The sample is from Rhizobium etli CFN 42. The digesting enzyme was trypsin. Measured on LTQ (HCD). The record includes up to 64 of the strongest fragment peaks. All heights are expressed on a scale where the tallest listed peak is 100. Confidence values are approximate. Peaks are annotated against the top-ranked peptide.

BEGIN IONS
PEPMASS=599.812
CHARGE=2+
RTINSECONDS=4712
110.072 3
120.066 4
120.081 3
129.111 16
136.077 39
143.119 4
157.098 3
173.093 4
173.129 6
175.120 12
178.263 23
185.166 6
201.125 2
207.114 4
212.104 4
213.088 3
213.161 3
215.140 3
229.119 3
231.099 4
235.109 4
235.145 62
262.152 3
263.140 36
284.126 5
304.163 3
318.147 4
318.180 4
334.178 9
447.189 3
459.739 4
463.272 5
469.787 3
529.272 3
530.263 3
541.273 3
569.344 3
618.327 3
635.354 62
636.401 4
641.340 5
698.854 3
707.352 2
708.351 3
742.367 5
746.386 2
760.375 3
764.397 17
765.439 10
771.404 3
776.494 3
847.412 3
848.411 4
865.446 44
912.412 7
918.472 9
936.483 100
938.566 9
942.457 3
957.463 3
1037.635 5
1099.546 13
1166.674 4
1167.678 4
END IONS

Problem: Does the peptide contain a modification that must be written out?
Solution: The answer is no.

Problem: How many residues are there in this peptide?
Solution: 10 residues in total.

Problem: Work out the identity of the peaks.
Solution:
y1 175.120
y2 262.152
y5 635.354
y5++ 318.180
y6 764.397
y7 865.446
y8 936.483
y9 1099.546
b2 263.140
b3 334.178
y5-NH3 618.327
y6-H2O 746.386
y7-NH3 848.411
y8-H2O 918.472
y8-H2O++ 459.739
y9-H2O++ 541.273
a2 235.145
internal-AT 173.093
internal-LS-CO 173.129
internal-LS 201.125
internal-YA-CO 207.114
internal-TE-H2O 213.088
internal-TE 231.099
internal-YA 235.109
Imm-Y 136.077

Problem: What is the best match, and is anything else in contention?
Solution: VYATEPYLSR
Probability correct: 0.99
Competing matches: none

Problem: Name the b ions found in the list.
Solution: b2 and b3.